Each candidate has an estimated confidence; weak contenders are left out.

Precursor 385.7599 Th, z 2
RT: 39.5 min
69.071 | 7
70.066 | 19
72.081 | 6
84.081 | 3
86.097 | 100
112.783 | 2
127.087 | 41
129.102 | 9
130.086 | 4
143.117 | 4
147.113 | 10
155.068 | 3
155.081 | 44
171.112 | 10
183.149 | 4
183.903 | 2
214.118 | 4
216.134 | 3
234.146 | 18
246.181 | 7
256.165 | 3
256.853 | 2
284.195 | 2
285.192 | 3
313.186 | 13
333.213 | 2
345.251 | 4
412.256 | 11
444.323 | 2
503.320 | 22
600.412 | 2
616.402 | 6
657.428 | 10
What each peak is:
  86.097 immonium L/I
  313.186 internal GGVV
  147.113 y1
  657.428 y7
  171.112 b2
  129.102 y1-H2O
  246.181 y2
  72.081 immonium V
  143.117 a2
  130.086 y1-NH3
  214.118 internal GGV
  345.251 y3
  256.165 internal GVV
  84.081 immonium K-NH3
  600.412 y6
  444.323 y4
Interpretation: IGGVVVVK
Match confidence: fair
Runners-up: LGGVVVVK (speculative)
Mass alone cannot separate the I and L versions.

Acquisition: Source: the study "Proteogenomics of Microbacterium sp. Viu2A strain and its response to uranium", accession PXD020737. The analysed material came from Microbacterium sp. Experimental condition: strain: Viu2A. Digestion: trypsin. Spectra from Q Exactive HF.